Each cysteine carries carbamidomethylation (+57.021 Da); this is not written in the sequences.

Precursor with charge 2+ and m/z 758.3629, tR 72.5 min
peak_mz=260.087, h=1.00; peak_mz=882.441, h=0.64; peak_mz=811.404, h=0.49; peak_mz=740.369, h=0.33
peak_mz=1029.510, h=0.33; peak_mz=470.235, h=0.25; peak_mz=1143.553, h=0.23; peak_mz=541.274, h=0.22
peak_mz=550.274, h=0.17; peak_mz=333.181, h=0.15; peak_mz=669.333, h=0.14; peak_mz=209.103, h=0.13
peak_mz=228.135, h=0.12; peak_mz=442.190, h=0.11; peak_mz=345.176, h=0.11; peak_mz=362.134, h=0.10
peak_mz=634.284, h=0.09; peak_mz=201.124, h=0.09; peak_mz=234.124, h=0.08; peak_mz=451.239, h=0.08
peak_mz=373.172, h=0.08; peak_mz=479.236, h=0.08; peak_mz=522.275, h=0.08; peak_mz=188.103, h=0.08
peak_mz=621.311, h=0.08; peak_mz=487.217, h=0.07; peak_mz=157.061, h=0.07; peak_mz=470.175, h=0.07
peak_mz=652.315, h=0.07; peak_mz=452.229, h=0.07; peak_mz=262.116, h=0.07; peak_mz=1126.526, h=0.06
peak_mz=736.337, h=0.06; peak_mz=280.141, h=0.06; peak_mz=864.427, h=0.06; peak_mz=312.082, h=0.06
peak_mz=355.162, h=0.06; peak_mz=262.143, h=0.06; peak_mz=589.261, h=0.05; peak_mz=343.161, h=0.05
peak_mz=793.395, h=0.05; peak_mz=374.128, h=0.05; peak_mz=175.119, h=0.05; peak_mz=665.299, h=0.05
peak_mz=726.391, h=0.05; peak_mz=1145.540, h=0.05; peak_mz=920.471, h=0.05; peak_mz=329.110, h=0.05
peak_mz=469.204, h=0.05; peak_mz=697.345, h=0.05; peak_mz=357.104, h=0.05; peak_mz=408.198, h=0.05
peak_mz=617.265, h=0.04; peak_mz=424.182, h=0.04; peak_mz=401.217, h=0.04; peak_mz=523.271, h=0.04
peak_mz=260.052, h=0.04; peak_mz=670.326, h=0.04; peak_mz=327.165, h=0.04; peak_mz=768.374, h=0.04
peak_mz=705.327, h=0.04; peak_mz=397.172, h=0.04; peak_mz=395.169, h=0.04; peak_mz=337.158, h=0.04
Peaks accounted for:
262.14: y2 +DK
333.18: y3 +A
470.24: y4 +H
541.27: y5 +A
669.33: y6 +Q
740.37: y7 +A
811.40: y8 +A
882.44: y9 +A
1029.51: y10 +F
1143.55: y11 +N
260.09: b3 +SGD
373.17: b4 +L
487.22: b5 +N
634.28: b6 +F
705.33: b7 +A
452.23: y4-H2O
523.27: y5-H2O
652.32: y6-NH3
793.40: y8-H2O
864.43: y9-H2O
1126.53: y11-NH3
355.16: b4-H2O
469.20: b5-H2O
617.27: b6-NH3
345.18: a4
209.10: internal AH
228.14: internal LN
280.14: internal AHA
343.16: internal DLN
395.17: internal AHAD
408.20: internal AQAH
Putative IDs:
  SGDLNFAAAQAHADK: confident, 99%
Modified residues: none | Precursor error: -0.1 ppm | Matched intensity: 71% | Source protein: 1-(5-phosphoribosyl)-5-[(5-phosphoribosylamino)methylideneamino] imidazole-4-carboxamide isomerase (hisA, Q1LIB1) | Position in protein: 229-243

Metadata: The material is from Cupriavidus metallidurans CH34. The sample was digested using trypsin. Instrument: Orbitrap Exploris 480 (fragmentation by HCD).